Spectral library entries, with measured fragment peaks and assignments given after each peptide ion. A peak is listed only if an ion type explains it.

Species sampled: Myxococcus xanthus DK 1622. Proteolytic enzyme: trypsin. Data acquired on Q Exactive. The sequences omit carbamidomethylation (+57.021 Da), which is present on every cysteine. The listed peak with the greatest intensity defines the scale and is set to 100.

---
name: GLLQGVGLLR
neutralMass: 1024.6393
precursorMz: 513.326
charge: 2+
mz: [72.082,84.045,86.097,101.071,112.087,143.118,171.113,175.119,186.087,199.181,227.176,242.150,271.177,284.197,288.203,299.172,401.288,458.308,557.376,614.398,725.433,742.456,855.546]
intensity: [17,6,100,8,1,22,16,13,1,1,1,9,3,6,5,1,1,11,3,32,5,20,6]
ion: ["imm V","imm Q-NH3","imm L/I","imm Q","imm R-NH3","a2+","b2+","y1+","internal-QG","internal-LL-CO","internal-LL","internal-LQ","y2-NH3+","b3+","y2+","internal-LQG","y3+","y4+","y5+","y6+","y7-NH3+","y7+","y8+"]
Estimated probability: 99%

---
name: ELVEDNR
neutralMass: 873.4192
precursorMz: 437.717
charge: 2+
mz: [72.082,84.045,86.097,88.040,102.056,112.087,157.109,158.093,175.119,185.165,201.123,213.161,215.139,225.123,229.118,243.134,272.136,289.162,316.655,387.163,404.189,515.219,533.231,632.300]
intensity: [100,10,74,6,12,4,2,4,19,8,17,2,37,8,9,10,4,39,2,2,17,9,39,28]
ion: ["imm V","imm E-H2O","imm L/I","imm D","a1+","imm R-NH3","y1-H2O+","y1-NH3+","y1+","internal-LV-CO","internal-VE-CO","internal-LV","a2+","b2-H2O+","internal-VE","b2+","y2-NH3+","y2+","y5++","y3-NH3+","y3+","y4-H2O+","y4+","y5+"]
Estimated probability: 99%